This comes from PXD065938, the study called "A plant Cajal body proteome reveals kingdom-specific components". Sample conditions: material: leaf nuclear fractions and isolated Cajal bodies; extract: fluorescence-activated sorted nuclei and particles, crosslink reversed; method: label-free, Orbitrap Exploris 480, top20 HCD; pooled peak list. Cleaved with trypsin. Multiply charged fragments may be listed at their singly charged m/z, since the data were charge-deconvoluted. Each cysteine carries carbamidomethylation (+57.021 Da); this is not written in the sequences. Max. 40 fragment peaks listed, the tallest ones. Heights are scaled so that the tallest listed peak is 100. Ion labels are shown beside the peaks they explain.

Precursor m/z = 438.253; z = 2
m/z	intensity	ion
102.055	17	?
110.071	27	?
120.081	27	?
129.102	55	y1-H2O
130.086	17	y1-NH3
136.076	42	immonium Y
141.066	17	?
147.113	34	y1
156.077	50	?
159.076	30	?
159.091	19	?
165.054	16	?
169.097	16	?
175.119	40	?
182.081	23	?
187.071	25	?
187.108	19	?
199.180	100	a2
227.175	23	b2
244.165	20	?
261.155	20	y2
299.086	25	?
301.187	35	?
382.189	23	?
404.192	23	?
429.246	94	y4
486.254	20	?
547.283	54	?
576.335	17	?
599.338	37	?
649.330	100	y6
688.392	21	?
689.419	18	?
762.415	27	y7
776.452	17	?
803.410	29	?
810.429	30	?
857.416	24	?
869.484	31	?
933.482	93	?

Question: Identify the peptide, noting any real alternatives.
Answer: LLGYPANK, probability 98%